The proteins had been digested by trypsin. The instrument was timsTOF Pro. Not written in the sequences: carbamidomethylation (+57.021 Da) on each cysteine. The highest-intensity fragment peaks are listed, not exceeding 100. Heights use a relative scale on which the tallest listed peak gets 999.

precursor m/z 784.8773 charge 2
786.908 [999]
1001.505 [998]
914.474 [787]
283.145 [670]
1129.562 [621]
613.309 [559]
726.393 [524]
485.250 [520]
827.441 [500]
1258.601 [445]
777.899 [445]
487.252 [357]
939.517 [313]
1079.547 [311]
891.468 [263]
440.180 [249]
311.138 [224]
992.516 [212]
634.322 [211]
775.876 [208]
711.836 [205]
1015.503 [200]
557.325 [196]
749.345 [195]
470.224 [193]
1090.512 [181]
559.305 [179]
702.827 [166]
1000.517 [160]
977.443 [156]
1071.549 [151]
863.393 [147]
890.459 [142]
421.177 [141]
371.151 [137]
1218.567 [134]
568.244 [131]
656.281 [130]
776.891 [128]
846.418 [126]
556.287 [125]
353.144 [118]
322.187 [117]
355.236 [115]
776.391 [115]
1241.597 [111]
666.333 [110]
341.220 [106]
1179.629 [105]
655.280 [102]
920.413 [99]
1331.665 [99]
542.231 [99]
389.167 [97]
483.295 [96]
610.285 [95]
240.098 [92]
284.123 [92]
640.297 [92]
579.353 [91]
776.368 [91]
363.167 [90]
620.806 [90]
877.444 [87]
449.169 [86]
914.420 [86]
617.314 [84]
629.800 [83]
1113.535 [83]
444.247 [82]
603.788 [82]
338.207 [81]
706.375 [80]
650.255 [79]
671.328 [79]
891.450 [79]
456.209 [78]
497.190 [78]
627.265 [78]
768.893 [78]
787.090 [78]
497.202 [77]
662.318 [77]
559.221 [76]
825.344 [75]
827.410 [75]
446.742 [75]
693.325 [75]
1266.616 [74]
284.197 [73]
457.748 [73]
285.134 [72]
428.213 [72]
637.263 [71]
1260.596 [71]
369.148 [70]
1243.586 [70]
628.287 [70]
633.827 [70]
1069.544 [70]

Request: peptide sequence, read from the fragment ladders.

In neutral form, the 2+ precursor at m/z 784.8773 has a mass of 1567.740 Da.

y ions: C-terminus first, starting mass water plus a proton (19.018):
y2 322.187: +303.169 = a gap that fits F + R (order open)
y3 485.250: +163.063 = Y
y4 613.309: +128.059 = Q
y5 726.393: +113.084 = L/I
y6 827.441: +101.048 = T
y7 914.474: +87.033 = S
y8 1001.505: +87.031 = S
y9 1129.562: +128.057 = Q
y10 1258.601: +129.039 = E
From the end of the y ladder to the whole peptide (MH+): 310.15 = a gap that fits F + Y (order open)

The b series goes from the N-terminus, and its starting value is a proton (1.007):
b2 311.138: +310.131 = a gap that fits F + Y (order open)
b3 440.180: +129.042 = E
b4 568.244: +128.064 = Q

Sequence with mass gaps: (310.131 Da)EQSSTLQY(303.169 Da). Read L as L or I.

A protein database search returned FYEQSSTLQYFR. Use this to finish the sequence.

310.131 = FY (calculated 310.132)
303.169 = FR (calculated 303.170)
Whole peptide: calculated 1567.731 Da, measured 1567.740.

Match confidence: 99%
Ions assigned: y2 = 322.187 | y3 = 485.250 | y4 = 613.309 | y5 = 726.393 | y6 = 827.441 | y7 = 914.474 | y8 = 1001.505 | y9 = 1129.562 | y10 = 1258.601 | y10^2+ = 629.800 | b2 = 311.138 | b3 = 440.180 | b4 = 568.244 | y9-H2O^2+ = 556.287 | y10-H2O^2+ = 620.806 | y11-NH3^2+ = 702.827 | b5-H2O = 637.263 | b7-H2O = 825.344 | a2 = 283.145